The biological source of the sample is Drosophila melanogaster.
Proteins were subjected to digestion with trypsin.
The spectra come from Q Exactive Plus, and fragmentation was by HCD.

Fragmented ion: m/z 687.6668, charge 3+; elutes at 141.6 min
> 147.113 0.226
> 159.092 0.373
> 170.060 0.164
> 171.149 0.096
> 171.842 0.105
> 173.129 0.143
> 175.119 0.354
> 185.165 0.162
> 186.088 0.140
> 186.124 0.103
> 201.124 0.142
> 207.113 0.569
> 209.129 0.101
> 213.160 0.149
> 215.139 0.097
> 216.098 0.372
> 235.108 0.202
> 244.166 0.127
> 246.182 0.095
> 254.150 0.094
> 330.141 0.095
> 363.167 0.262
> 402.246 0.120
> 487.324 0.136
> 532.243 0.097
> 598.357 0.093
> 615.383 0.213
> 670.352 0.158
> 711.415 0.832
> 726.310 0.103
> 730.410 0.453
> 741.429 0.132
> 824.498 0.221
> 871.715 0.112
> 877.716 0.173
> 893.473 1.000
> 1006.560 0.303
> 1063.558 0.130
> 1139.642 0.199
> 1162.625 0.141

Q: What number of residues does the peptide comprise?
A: It contains 19 residues.

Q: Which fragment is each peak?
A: 893.473: y_8, 730.410: y_7, 216.098: b_2, 1006.560: y_9, 363.167: b_3, 147.113: y_1, 615.383: y_6, 487.324: y_5, 244.166: y_5++, 726.310: b_6, 330.141: internal SGGQ, 246.182: y_2, 598.357: y_6-NH3

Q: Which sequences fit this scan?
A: {"TNFYAESGGQIYDQGALVK": "99%"}

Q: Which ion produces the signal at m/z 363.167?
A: m/z 363.167 corresponds to b_3, i.e. the first 3 residues (TNF), charge 1+.

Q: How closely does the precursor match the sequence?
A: Using the theoretical m/z of 687.6690, one obtains an error of -3.2 ppm.

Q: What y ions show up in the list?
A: y1, y2, y5, y6, y7, y8 and y9.

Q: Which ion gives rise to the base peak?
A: m/z 893.473 is assigned as y_8, that is, the last 8 residues (YDQGALVK), charge 1+.